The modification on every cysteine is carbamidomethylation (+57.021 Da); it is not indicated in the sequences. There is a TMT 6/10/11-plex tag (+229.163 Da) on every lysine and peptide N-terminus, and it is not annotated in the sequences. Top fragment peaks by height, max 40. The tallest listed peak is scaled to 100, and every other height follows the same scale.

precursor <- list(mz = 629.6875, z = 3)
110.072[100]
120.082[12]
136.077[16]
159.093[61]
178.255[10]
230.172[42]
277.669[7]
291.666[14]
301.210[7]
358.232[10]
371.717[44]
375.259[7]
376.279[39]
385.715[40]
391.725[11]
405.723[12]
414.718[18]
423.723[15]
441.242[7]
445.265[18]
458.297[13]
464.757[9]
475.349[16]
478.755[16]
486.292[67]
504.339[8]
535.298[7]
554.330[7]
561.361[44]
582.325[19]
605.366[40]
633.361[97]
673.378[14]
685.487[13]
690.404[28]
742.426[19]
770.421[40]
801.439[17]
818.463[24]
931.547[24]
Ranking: {"AGQFHWLQEGQK": "almost certain, 99%"}
Modifications: only the fixed ones
Chemical formula: C81[13C]8H133N21[15N]2O22
Calculated mass: 1886.0205 Da
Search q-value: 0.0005
Protein match: Molybdopterin oxidoreductase (Dhaf_3153, B8G1C3)
Location: 194-205
Taxon: Desulfitobacterium hafniense
Order taken from the database: none
Identified fragments: [(376.279, "y1+"), (504.339, "y2+"), (561.361, "y3+"), (690.404, "y4+"), (818.463, "y5+"), (931.547, "y6+"), (301.210, "b1+"), (358.232, "b2+"), (486.292, "b3+"), (633.361, "b4+"), (770.421, "b5+"), (385.715, "b5++"), (478.755, "b6++"), (535.298, "b7++"), (673.378, "y4-NH3+"), (801.439, "y5-NH3+"), (458.297, "a3+"), (605.366, "a4+"), (742.426, "a5+"), (110.072, "Imm-H"), (120.082, "Imm-F"), (159.093, "Imm-W"), (230.172, "intact tag")]

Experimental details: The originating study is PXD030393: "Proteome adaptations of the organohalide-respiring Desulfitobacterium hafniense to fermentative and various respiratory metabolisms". The sample analysed here came from Desulfitobacterium hafniense DCB-2. Conditions of this sample: strain: DCB-2; material: cells; extract: OFF-Gel peptide fraction; fraction: 09. Digestion of the proteins employed trypsin. MS2 spectra: HCD, acquired on Orbitrap Fusion Lumos.